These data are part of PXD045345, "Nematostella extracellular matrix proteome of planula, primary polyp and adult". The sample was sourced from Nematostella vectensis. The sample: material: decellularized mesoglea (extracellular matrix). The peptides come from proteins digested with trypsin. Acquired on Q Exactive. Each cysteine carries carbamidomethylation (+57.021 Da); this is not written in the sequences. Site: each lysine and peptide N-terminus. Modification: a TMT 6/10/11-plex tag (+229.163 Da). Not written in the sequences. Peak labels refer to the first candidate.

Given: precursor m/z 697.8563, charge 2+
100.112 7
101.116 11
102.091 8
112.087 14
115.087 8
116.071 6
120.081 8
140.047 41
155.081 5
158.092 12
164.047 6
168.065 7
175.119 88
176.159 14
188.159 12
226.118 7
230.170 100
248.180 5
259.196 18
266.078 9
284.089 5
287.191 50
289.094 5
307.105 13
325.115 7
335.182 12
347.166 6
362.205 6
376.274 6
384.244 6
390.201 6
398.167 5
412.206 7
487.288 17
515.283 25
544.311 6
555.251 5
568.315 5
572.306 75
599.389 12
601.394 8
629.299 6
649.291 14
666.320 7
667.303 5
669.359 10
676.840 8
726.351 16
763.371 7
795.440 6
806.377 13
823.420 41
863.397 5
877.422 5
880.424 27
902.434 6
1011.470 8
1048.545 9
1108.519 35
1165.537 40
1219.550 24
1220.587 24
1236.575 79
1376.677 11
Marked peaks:
mz,ion
112.087,immonium R-NH3
155.081,internal GP
158.092,y1-NH3
175.119,y1
226.118,internal PQ
230.170,tag ion
259.196,a1
287.191,b1
347.166,y3
384.244,b2
398.167,internal PQGD
412.206,y8++
487.288,a3
515.283,b3
544.311,a4
555.251,y5-NH3
572.306,b4
629.299,y6
669.359,b5
726.351,y7
806.377,y8-NH3
863.397,y9-NH3
880.424,y9
1011.470,y10
1048.545,b9
1108.519,y11
1220.587,b11
Top hit: GPMGPPGPQGDR - 99%
Chemical formula: C56[13C]4H96N17[15N]O18S
Intensity explained: 56%
Bonds covered: 8 of 11
Protein: Uncharacterized protein (NEMVEDRAFT_v1g205488, A7S1U6)
Taxon: Nematostella vectensis
Order not shown by the fragments: G7-Q9, G10-D11